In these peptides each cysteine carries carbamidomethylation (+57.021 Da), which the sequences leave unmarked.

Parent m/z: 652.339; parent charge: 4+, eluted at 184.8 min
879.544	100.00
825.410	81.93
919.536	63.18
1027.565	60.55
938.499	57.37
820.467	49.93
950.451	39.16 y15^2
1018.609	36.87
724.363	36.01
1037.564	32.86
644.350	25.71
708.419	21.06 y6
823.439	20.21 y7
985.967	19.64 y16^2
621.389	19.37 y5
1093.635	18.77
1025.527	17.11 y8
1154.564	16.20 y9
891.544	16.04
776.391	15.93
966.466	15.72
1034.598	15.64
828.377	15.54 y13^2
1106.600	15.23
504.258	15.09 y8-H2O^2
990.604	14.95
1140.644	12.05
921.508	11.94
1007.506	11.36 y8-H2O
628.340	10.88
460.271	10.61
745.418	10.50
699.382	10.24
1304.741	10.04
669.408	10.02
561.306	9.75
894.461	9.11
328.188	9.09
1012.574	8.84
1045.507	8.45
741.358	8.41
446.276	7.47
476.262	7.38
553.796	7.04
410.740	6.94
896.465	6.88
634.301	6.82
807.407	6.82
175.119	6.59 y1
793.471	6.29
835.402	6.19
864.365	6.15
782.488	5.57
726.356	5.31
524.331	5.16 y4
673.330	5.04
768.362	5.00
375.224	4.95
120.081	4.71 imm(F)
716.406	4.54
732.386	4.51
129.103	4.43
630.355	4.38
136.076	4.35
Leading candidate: APQLLIAPFKEEDEW[Oxidation]DSPHIVR - 40%
Measured neutral mass: 2605.327 Da

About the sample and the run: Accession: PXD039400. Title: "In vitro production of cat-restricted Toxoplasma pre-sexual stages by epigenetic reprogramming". Organisms in this study: Homo sapiens and Toxoplasma gondii RH. Digestion of the proteins employed trypsin. The data come from Q Exactive HF.